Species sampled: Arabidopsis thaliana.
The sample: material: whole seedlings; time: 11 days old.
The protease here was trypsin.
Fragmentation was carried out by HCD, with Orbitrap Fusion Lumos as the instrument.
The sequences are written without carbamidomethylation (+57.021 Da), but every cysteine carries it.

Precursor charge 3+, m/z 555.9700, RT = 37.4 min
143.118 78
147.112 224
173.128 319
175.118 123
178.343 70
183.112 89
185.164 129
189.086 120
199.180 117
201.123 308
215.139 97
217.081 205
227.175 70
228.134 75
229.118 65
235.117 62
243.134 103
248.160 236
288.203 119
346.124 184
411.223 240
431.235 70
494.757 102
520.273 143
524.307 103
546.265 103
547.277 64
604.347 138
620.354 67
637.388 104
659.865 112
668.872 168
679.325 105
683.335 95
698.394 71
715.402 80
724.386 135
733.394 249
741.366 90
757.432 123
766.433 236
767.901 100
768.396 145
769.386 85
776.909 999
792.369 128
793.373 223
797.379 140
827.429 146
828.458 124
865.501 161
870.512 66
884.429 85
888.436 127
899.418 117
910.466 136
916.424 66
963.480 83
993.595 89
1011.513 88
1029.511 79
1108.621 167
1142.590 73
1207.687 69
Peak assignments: y1 +K = 147.112, y2 +T = 248.160, y3 +Y = 411.223, y4 +L = 524.307, y5 +L = 637.388, y6 +E = 766.433, y7 +V = 865.501, y8 +K = 993.595, y9 +D = 1108.621, y10 +V = 1207.687, y10++ = 604.347, y11++ +E = 668.872, y12++ +E = 733.394, y13++ +S = 776.909, b2 +IS = 201.123, b9 = 1029.511, b10 +L = 1142.590, y11-H2O++ = 659.865, y12-H2O++ = 724.386, y13-H2O++ = 767.901, y13-NH3++ = 768.396, b2-H2O = 183.112, a2 = 173.128, internal SE-CO = 189.086, internal LL-CO = 199.180, internal EL-CO = 215.139, internal SE = 217.081, internal LL = 227.175, internal EV = 229.118, internal EL = 243.134, internal SEE = 346.124
Leading candidate: ISEEVDKVELLYTK - 99%
Mods: none | Molecular formula: C75H124N16O26 | Theoretical neutral mass: 1664.8873 Da | Intensity explained: 62% | Cleavages seen: 13 of 13 | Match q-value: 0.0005